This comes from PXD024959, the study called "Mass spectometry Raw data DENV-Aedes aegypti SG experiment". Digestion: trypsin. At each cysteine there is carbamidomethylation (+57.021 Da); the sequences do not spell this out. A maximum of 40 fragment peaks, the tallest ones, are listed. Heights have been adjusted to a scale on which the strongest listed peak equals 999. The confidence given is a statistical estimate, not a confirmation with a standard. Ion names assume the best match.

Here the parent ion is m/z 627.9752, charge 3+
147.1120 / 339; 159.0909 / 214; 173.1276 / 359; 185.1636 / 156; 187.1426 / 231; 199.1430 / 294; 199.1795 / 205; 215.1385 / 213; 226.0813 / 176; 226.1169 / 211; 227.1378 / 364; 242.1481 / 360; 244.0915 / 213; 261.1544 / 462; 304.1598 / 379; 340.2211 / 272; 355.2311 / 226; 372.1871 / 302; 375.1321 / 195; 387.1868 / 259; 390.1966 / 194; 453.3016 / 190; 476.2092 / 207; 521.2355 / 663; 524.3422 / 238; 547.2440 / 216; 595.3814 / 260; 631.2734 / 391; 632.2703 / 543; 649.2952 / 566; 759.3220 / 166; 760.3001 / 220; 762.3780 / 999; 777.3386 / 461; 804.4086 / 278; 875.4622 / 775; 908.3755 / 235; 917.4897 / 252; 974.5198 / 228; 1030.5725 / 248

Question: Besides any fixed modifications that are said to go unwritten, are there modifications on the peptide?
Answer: No.

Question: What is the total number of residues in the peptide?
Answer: Residue count: 16.

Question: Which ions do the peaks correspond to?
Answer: 147.11 (y1 +K); 261.15 (y2 +N); 390.20 (y3 +E); 521.24 (y4 +M); 649.30 (y5 +Q); 762.38 (y6 +L); 875.46 (y7 +L); 387.19 (b4); 777.34 (b7 +FNE); 908.38 (b8 +M); 372.19 (y3-H2O); 632.27 (y5-NH3); 631.27 (b6-NH3); 759.32 (b7-H2O); 226.08 (NE-H2O internal); 242.15 (LQ internal); 244.09 (NE internal); 355.23 (LLQ internal); 375.13 (NEM internal)

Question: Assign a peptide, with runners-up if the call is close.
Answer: TGLDFNEMVLLQMENK, very high

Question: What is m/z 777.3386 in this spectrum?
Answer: m/z: 777.3386 | Ion: b7 | Description: the first 7 residues (TGLDFNE), charge 1+